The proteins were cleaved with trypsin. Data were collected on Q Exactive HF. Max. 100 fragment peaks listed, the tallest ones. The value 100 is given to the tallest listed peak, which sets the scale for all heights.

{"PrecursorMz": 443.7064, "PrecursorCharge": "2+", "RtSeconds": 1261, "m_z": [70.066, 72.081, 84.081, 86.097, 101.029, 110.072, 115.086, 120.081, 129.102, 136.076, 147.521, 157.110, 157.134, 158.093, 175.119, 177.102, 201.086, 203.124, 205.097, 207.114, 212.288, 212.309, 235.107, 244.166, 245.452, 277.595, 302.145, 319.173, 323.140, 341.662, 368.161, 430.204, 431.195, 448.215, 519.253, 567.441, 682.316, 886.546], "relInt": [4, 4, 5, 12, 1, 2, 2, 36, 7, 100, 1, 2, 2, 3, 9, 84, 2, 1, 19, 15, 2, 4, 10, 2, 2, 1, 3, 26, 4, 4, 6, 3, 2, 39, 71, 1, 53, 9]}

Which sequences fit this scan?
GFYAEGSR
Conf.: 99%

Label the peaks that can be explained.
175.12 is y1+; 319.17 is y3+; 448.22 is y4+; 519.25 is y5+; 682.32 is y6+; 341.66 is y6++; 205.10 is b2+; 368.16 is b3+; 157.11 is y1-H2O+; 158.09 is y1-NH3+; 302.15 is y3-NH3+; 430.20 is y4-H2O+; 177.10 is a2+; 201.09 is internal AE; 207.11 is internal YA-CO; 235.11 is internal YA; 120.08 is imm. F; 136.08 is imm. Y

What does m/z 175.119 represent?
The peak at m/z 175.119 comes from y1+, that is, the last residue (R), charge 1+.